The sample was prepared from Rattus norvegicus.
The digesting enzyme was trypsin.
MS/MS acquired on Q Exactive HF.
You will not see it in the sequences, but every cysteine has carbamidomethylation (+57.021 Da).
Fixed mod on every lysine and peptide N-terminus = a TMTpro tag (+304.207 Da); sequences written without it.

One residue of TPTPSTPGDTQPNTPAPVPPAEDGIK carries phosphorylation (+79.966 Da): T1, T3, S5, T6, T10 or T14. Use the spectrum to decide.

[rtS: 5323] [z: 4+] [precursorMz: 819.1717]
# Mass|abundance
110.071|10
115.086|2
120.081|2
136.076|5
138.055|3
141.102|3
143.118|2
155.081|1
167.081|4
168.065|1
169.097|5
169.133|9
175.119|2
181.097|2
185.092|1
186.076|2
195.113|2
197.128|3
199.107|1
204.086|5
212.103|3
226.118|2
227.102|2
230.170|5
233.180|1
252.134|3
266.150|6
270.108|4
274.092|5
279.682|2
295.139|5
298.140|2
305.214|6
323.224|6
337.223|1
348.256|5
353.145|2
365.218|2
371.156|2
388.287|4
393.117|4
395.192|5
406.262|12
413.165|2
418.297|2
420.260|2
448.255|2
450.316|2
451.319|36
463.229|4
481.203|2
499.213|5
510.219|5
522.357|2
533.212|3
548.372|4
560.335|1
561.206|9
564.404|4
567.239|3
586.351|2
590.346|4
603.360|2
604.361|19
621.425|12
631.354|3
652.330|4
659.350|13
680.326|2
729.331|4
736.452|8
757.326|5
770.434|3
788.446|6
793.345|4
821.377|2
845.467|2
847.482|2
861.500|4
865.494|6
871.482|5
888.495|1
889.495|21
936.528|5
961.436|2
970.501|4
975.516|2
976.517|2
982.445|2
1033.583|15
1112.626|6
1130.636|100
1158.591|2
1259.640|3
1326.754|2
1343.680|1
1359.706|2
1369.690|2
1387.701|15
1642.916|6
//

With the modification on T14 there is a fit to b10+ at 1259.640 and b11+ at 1387.701; with it on T10 there is not. There is a fit between b6+ at 889.495, b10+ at 1259.640 and b11+ at 1387.701 and T14, and none between b6+ at 889.495, b10+ at 1259.640 and b11+ at 1387.701 and T6. Checked against b5+ at 788.446, b6+ at 889.495 and b11+ at 1387.701: T14 fits, no fit for S5. The modification is assigned to T14: TPTPSTPGDTQPNT(ph)PAPVPPAEDGIK.

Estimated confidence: firm, 99%
Explained peaks: 451.319: y1+; 564.404: y2+; 621.425: y3+; 736.452: y4+; 865.494: y5+; 936.528: y6+; 1033.583: y7+; 1130.636: y8+; 1326.754: y10+; 406.262: b1+; 604.361: b3+; 788.446: b5+; 889.495: b6+; 1158.591: b9+; 1259.640: b10+; 1387.701: b11+; 847.482: y5-H2O+; 1112.626: y8-H2O+; 586.351: b3-H2O+; 770.434: b5-H2O+; 871.482: b6-H2O+; 1369.690: b11-H2O+; 861.500: a6+; 1359.706: a11+; 141.102: int. PA-CO; 155.081: int. PG; 167.081: int. PS-H2O; 169.097: int. PA; 169.133: int. PV-CO; 181.097: int. PT-H2O; 185.092: int. PS; 195.113: int. PP; 197.128: int. PV; 199.107: int. PT; 212.103: int. PN; 226.118: int. QP; 266.150: int. PAP; 270.108: int. PGD; 298.140: int. PAE; 365.218: int. PAPV; 371.156: int. TPGD; 393.117: int. PNT(ph); 395.192: int. PPAE; 413.165: int. PAED; 499.213: int. PGDTQ; 510.219: int. PPAED; 561.206: int. PNT(ph)PA; 567.239: int. PPAEDG; 305.214: cleaved tag